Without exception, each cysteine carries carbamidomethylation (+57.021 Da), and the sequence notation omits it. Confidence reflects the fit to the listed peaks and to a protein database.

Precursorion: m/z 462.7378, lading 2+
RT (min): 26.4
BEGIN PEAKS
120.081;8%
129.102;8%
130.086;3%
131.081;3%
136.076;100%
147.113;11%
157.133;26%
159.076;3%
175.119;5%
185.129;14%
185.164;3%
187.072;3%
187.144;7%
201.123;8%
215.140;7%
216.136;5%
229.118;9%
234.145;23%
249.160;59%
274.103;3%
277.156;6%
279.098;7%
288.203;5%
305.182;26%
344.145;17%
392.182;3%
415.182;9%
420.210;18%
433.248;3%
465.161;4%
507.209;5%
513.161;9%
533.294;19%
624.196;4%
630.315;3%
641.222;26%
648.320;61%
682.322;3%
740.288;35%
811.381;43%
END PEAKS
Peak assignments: y1-H2O 129.102, y1-NH3 130.086, AS-CO internal 131.081, Imm-Y 136.076, y1 147.113, AS internal 159.076, DA internal 187.072, DL-CO internal 201.123, y2-H2O 216.136, DL internal 229.118, y2 234.145, a2 249.160, DAS internal 274.103, b2 277.156, YD internal 279.098, y3 305.182, DLD internal 344.145, b3 392.182, DLDA internal 415.182, y4 420.210, YDLD internal 507.209, y5 533.294, y6-H2O 630.315, y6 648.320, y7 811.381
Leading candidate: LYDLDASK (prob. 99%)
Modifications: none; Formula: C41H65N9O15; Calculated mass: 923.4600 Da; Bond coverage: 7 of 7; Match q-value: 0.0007; Stretches of unproven order: none

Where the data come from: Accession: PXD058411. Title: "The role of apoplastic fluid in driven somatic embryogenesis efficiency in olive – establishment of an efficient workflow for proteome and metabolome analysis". Sample origin: Olea europaea subsp. europaea. Conditioned medium centrifuged, filtered (0.45/0.22 µm), lyophilized, TCA/acetone precipitated (or loaded directly), S-Trap trypsin digestion, C18 StageTip cleanup; nanoLC on 50 cm C18, 90 min gradient, Orbitrap Exploris 240 positive DDA top20 HCD. The proteins were cleaved with trypsin. Note that the instrument was Orbitrap Exploris 240.